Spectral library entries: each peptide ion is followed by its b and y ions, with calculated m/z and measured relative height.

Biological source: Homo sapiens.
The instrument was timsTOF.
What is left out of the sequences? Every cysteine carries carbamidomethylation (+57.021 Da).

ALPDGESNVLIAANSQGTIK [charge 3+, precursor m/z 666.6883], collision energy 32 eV
418.266=0.30 = y4
445.241=0.38 = y9++
546.325=0.44 = y5
583.272=0.28 = b6
633.357=0.61 = y6
747.400=1.00 = y7
784.347=0.38 = b8
818.437=0.60 = y8
883.416=0.42 = b9
889.474=0.94 = y9
907.468=0.50 = y18++
996.500=0.24 = b10
1002.558=0.12 = y10
1115.642=0.36 = y11

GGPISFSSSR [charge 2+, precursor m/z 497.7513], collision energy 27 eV
349.183=0.88 = y3
412.219=0.49 = b5
436.215=1.00 = y4
559.287=0.28 = b6
583.283=0.43 = y5
646.320=0.68 = b7
670.315=1.00 = y6
783.400=0.54 = y7
880.452=0.55 = y8

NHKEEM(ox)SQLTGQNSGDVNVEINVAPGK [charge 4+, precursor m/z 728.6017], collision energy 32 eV
252.109=0.48 = b2
301.187=0.62 = y3
372.224=1.00 = y4
585.336=0.59 = y6
698.420=0.79 = y7
700.317=0.68 = b12++
827.462=0.85 = y8
886.879=0.86 = b16++
926.531=0.46 = y9
936.413=0.50 = b17++
993.435=0.59 = b18++
1000.415=0.27 = b8
1020.521=0.76 = y20++
1040.573=0.19 = y10
1107.490=0.57 = b20++
1221.053=0.71 = b22++

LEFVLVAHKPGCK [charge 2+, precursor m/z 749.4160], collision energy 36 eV
390.202=0.60 = b3
461.218=0.87 = y4
489.271=0.39 = b4
589.313=1.00 = y5
602.355=0.43 = b5
726.372=0.53 = y6
797.409=0.86 = y7
896.477=0.61 = y8
909.519=0.42 = b8
1009.561=0.27 = y9
1037.614=0.11 = b9

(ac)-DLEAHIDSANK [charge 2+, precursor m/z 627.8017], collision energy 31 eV
271.129=0.71 = b2
400.171=0.57 = b3
419.225=0.67 = y4
471.209=0.81 = b4
534.252=0.77 = y5
608.267=0.72 = b5
647.336=0.76 = y6
721.352=1.00 = b6
784.395=0.97 = y7
836.378=0.63 = b7
855.432=0.82 = y8
984.474=0.59 = y9
994.448=0.69 = b9
1108.491=0.72 = b10

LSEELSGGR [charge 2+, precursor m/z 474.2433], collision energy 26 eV
289.162=0.30 = y3
376.194=1.00 = y4
459.209=0.62 = b4
489.278=0.52 = y5
618.321=0.68 = y6
747.363=0.93 = y7
834.395=0.66 = y8

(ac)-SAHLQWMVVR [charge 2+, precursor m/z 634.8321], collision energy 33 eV
274.187=0.97 = y2
338.146=0.74 = b3
451.230=0.64 = b4
504.296=0.88 = y4
579.289=0.65 = b5
690.376=1.00 = y5
765.368=0.65 = b6
818.434=0.54 = y6
896.408=0.26 = b7
931.518=0.55 = y7
995.477=0.63 = b8
1068.577=0.59 = y8

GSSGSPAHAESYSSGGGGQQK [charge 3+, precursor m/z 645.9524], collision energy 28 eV
359.678=0.74 = y8++
403.194=0.56 = y9++
517.273=0.45 = y5
528.241=0.74 = y11++
574.294=0.13 = y6
609.755=0.56 = b13++
631.316=1.00 = y7
681.781=0.76 = b15++
696.811=0.77 = y14++
718.348=0.53 = y8
780.856=0.50 = y16++
805.380=0.39 = y9
852.882=0.51 = y18++
896.398=0.68 = y19++
968.407=0.38 = b11
968.443=0.14 = y10
1055.475=0.32 = y11
1218.502=0.38 = b13

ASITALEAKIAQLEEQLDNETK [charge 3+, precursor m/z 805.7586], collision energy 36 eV
272.160=0.32 = b3
373.208=0.28 = b4
377.203=0.37 = y3
443.256=0.51 = b9++
444.245=0.48 = b5
491.246=0.44 = y4
557.329=0.40 = b6
599.346=1.00 = b12++
606.273=0.51 = y5
609.796=0.81 = y10++
655.888=0.44 = b13++
686.372=0.44 = b7
719.357=0.58 = y6
720.409=0.29 = b14++
757.409=0.43 = b8
829.933=0.42 = y14++
847.416=0.73 = y7
848.959=0.66 = b16++
865.452=0.64 = y15++
885.504=0.24 = b9
929.973=0.51 = y16++
976.458=0.32 = y8
986.515=0.66 = y17++
998.588=0.28 = b10
1022.034=0.47 = y18++
1069.625=0.25 = b11
1072.558=0.57 = y19++
1105.501=0.38 = y9
1197.684=0.31 = b12
1218.585=0.27 = y10
1310.768=0.23 = b13
1346.643=0.07 = y11

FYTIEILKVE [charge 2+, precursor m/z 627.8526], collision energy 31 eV
247.129=0.60 = y2
311.139=1.00 = b2
375.224=0.21 = y3
412.187=0.43 = b3
488.308=0.40 = y4
601.392=0.33 = y5
654.313=0.45 = b5
730.435=0.31 = y6
767.397=0.50 = b6
843.519=0.34 = y7
880.482=0.50 = b7
944.566=0.49 = y8
1008.576=0.34 = b8

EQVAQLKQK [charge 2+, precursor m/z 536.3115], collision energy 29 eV
258.108=0.73 = b2
357.177=0.67 = b3
403.266=0.61 = y3
516.350=0.71 = y4
556.273=1.00 = b5
644.409=0.45 = y5
669.357=0.76 = b6
715.446=0.63 = y6
797.452=0.71 = b7
814.515=0.50 = y7

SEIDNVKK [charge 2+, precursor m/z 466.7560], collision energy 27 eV
374.276=0.26 = y3
488.319=0.16 = y4
559.236=0.22 = b5
603.346=0.36 = y5
658.304=0.21 = b6
716.430=1.00 = y6
786.399=0.15 = b7
845.473=0.10 = y7

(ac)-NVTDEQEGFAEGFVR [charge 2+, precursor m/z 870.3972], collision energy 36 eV
256.129=0.79 = b2
357.177=0.34 = b3
421.256=0.62 = y3
472.204=0.55 = b4
478.277=0.94 = y4
601.246=0.67 = b5
607.320=0.47 = y5
678.357=0.76 = y6
729.305=0.53 = b6
825.425=0.73 = y7
858.348=0.19 = b7
882.447=0.69 = y8
915.369=0.40 = b8
1011.489=0.32 = y9
1062.438=0.28 = b9
1133.475=0.55 = b10
1139.548=1.00 = y10
1262.517=0.32 = b11
1268.591=0.36 = y11
1383.618=0.31 = y12
1466.607=0.42 = b13
1484.665=0.45 = y13

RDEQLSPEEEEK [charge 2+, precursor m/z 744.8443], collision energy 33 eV
276.155=0.39 = y2
401.178=0.88 = b3
405.198=0.47 = y3
529.237=0.50 = b4
534.241=0.84 = y4
642.321=0.14 = b5
663.283=0.74 = y5
729.353=0.70 = b6
760.336=1.00 = y6
847.368=0.32 = y7
955.448=0.56 = b8
1084.491=0.55 = b9
1213.533=0.32 = b10
1332.580=0.50 = y11
1342.576=0.32 = b11